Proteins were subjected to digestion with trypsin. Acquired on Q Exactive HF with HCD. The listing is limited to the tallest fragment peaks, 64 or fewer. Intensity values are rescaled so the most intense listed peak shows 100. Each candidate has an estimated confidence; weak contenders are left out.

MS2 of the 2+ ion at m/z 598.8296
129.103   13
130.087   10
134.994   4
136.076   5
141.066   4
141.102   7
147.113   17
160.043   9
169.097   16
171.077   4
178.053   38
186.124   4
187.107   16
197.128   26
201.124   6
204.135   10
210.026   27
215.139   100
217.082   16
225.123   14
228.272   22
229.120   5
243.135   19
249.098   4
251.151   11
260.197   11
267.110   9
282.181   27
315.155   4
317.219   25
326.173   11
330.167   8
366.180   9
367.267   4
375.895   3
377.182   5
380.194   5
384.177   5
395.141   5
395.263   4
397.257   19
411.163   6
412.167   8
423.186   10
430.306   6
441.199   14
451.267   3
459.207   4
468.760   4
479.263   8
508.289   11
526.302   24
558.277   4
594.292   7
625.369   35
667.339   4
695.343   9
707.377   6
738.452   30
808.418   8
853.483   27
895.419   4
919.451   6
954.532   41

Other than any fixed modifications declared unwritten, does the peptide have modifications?
No modifications to list.

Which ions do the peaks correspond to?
{"147.11": "y1 +K", "260.20": "y2 +L", "397.26": "y3 +H", "526.30": "y4 +E", "625.37": "y5 +V", "738.45": "y6 +L", "853.48": "y7 +D", "954.53": "y8 +T", "243.14": "b2 +EL", "459.21": "b4 +TD", "129.10": "y1-H2O", "130.09": "y1-NH3", "508.29": "y4-H2O", "468.76": "y8-H2O 2+", "225.12": "b2-H2O", "326.17": "b3-H2O", "441.20": "b4-H2O", "919.45": "b8-H2O", "215.14": "a2", "201.12": "internal DL-CO", "217.08": "internal TD", "229.12": "internal DL", "249.10": "internal EH-H2O", "251.15": "internal HL", "267.11": "internal EH", "330.17": "internal LTD", "366.18": "internal VEH", "380.19": "internal EHL", "479.26": "internal LVEH"}

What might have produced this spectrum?
ELTDLVEHLK, probability 99%

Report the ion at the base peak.
m/z 215.139 represents a2, namely the first 2 residues (EL), charge 1+, minus CO.

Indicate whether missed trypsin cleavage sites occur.
Zero.

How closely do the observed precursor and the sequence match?
The calculated m/z is 598.8297, so the error is -0.2 ppm.

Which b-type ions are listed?
b2 and b4.